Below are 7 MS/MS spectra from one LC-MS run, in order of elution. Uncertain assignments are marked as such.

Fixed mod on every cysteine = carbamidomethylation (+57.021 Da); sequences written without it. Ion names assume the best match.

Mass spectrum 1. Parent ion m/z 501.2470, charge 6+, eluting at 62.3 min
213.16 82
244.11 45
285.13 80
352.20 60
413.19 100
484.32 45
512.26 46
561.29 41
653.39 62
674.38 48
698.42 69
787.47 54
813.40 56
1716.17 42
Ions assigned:
b2 +FH	285.13
b3 +Q	413.19
b4 +V	512.26
int(ITH)	352.20
Best candidate: FHQVFCITHLPQVASQADHHLCVEK isolated at M+1 (toss-up, 60%)

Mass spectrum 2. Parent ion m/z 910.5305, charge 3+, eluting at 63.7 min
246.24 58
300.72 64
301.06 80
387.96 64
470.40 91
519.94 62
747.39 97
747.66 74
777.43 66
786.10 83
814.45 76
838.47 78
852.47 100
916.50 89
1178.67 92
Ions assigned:
b13^2+	747.39
b15^2+ +PI	852.47
b16^2+ +K	916.50
b22^2+	1178.67
Best candidate: ERDGQQVLRPLSNPIKPTGGLVILK isolated at M+1 (toss-up, 50%)

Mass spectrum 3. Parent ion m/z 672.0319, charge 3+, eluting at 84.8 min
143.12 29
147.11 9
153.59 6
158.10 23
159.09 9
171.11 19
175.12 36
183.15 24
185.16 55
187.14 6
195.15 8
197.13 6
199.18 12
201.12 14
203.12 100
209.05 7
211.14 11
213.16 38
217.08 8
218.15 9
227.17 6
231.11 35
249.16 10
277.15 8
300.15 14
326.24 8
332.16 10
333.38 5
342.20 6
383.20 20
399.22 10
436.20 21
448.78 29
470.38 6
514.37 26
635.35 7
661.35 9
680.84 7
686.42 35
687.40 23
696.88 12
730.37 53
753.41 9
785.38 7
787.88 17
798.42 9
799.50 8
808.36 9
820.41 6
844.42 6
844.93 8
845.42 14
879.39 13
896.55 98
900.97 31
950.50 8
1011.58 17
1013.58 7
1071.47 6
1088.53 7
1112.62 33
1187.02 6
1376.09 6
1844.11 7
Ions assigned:
y1 +R	175.12
y3 +TC	436.20
y7	808.36
y8 +A	879.39
y13^2+	730.37
y14^2+ +D	787.88
y15^2+ +L	844.42
y16^2+ +L	900.97
y17^2+ +V	950.50
b2 +LV	213.16
b3 +L	326.24
b2-H2O	195.15
a2	185.16
int(LLD)	342.20
y15^2+ M+1	844.93
y15^2+ M+2	845.42
Best candidate: LVLLDVRLPDASGIDTCR isolated at M+1 (near certain, 99%)
Monoisotopic mass: 2012.0725 Da
Stretches of unproven order: V6-D10, S12-D15, T16-C17

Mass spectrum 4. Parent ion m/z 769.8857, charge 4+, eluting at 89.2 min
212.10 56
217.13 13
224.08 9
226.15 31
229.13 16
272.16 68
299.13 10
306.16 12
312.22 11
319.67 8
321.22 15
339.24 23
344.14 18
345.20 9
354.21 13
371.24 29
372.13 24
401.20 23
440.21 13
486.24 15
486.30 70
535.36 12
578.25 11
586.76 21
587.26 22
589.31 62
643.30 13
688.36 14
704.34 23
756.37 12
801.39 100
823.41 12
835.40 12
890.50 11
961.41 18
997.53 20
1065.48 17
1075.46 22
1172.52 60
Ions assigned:
y3 +PVR	371.24
y5 +SM	589.31
y6 +D	704.34
y7 +P	801.39
y7^2+	401.20
y9 +NC	1075.46
y10 +P	1172.52
y10^2+	586.76
y11^2+ +L	643.30
b3 +SLA	272.16
y3-NH3	354.21
y10-NH3^2+	578.25
int(PN)	212.10
int(PSN)	299.13
int(PNC)	372.13
y10^2+ M+1	587.26
Best candidate: SLALQGADILCHPSNLVLPNCPDSMPVR isolated at M+2 (very likely, 85%)
Monoisotopic mass: 3073.5147 Da
Stretches of unproven order: S1-A3, L4-V17, N20-C21, S24-M25, P26-R28

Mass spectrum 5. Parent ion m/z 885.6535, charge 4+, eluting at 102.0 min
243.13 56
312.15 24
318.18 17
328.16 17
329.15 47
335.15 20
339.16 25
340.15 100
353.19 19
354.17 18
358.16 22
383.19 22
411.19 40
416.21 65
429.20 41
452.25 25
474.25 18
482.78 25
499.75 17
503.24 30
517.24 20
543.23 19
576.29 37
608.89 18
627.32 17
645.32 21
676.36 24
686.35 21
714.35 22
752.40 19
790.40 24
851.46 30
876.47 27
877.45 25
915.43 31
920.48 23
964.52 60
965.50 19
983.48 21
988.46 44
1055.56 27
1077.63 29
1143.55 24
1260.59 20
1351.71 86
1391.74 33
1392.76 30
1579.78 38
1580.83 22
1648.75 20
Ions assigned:
y2 +CR	335.15
y4 +QI	576.29
b2 +EI	243.13
b3 +D	358.16
b4 +A	429.20
b3-H2O	340.15
b4-H2O	411.19
Best candidate: EIDAMPVWQ[Deamidated]M[Oxidation]YLVHFQDYDLDTVHQICR (long shot, 20%); EIDAMPVWQM[Oxidation]YLVHFQ[Deamidated]DYDLDTVHQICR (long shot, 20%); EIDAMPVWQM[Oxidation]YLVHFQDYDLDTVHQICR isolated at M+1 (long shot, 15%)
A deamidated peptide is hard to tell from a heavier isotope of the unmodified one.

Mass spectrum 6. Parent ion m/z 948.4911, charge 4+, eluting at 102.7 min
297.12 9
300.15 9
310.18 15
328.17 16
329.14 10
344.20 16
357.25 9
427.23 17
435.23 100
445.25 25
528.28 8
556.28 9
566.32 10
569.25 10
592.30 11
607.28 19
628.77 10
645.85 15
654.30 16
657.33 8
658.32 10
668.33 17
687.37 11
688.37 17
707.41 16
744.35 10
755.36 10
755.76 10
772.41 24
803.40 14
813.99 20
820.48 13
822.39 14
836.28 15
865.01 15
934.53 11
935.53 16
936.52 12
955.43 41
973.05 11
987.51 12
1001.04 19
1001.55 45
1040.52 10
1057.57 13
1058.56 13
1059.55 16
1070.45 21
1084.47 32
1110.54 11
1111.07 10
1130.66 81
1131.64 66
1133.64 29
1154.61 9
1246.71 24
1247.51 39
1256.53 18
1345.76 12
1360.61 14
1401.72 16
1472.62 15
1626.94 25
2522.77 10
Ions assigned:
y2 +YK	310.18
y9	1133.64
y10 +L	1246.71
y11 +V	1345.76
y14 +PLA	1626.94
y14^2+	813.99
y18^2+	1001.04
b3 +MVI	344.20
b4 +T	445.25
b7 +PMV	772.41
y19-H2O^2+	1057.57
b4-H2O	427.23
y18^2+ M+1	1001.55
Best candidate: MVITPMVVEGQEAVSSMGTDTPLAVLSERPQLLYK isolated at M+1 (very likely, 90%)
Monoisotopic mass: 3788.9403 Da
Stretches of unproven order: M1-I3, P5-V7, V8-M17, G18-T21, P22-A24, S27-L33, Y34-K35

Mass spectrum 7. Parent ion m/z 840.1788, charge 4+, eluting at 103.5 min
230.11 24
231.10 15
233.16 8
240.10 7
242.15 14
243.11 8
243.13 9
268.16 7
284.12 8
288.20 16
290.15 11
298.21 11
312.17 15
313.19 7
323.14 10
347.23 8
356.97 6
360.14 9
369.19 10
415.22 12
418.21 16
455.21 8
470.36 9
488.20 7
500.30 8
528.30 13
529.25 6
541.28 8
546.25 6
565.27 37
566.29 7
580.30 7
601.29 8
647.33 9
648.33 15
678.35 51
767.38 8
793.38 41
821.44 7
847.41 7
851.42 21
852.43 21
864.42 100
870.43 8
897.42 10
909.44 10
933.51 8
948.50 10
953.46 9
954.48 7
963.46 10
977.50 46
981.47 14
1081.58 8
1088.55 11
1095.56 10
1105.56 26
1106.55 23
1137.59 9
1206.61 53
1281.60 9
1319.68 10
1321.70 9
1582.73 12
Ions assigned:
y2 +DR	290.15
y3 +Q	418.21
y4 +F	565.27
y5 +L	678.35
y6 +D	793.38
y7 +A	864.42
y8 +I	977.50
y9 +Q	1105.56
y10 +T	1206.61
y11 +L	1319.68
y16^2+	954.48
b3 +ILA	298.21
b5 +TE	528.30
y7-NH3	847.41
y9-NH3	1088.55
int(QT)	230.11
int(TE)	231.10
int(QI)	242.15
int(EI)	243.13
int(QIA)	313.19
int(TEE)	360.14
int(LATE)	415.22
int(TEEQ)	488.20
Best candidate: ILATEIMSAHPVSVTEEQTLTQIADLFQDR isolated at M+1 (very likely, 90%)
Monoisotopic mass: 3355.6970 Da
Stretches of unproven order: I1-A3, T4-E5, I6-V14, T15-T19, D29-R30

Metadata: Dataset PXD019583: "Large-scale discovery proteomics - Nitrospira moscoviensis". Sample organism: Nitrospira moscoviensis. Sample conditions: run type: fraction series; strain: M-1; genome: NZ_CP011801.1; material: cells; medium: NOB mineral salts medium with nitrite; setting: membrane bioreactor, steady state; extract: soluble protein fraction, high pH reversed-phase fractionated; fraction: high pH fraction 7. The protein sample was treated with trypsin for digestion. The spectra were recorded on Q Exactive.